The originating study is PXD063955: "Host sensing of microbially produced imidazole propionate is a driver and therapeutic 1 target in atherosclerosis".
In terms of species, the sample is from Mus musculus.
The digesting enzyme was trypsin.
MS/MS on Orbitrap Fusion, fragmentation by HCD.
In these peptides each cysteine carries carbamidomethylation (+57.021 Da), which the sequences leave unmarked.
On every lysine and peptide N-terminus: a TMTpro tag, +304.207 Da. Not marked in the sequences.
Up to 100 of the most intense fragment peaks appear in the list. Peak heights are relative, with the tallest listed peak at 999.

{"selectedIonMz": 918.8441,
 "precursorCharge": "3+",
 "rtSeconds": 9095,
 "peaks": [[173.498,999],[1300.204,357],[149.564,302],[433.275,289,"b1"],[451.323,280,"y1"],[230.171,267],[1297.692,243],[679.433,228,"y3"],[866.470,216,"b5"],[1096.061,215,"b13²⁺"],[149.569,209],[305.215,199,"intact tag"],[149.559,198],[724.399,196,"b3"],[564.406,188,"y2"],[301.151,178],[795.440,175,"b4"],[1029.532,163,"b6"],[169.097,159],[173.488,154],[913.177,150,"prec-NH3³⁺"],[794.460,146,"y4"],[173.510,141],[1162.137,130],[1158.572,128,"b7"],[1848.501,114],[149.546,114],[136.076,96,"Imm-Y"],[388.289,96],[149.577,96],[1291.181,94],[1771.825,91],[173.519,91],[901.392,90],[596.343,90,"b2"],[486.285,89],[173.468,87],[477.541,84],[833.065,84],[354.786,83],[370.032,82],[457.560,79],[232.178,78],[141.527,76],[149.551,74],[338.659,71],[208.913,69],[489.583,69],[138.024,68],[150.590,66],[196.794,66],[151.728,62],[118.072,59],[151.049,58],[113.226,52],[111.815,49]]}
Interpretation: QYQAAYEQELKDDLK (99%)
Error: +1.7 ppm
Share of listed intensity explained: 33%
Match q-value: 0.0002
Stretches of unproven order: Q8-K11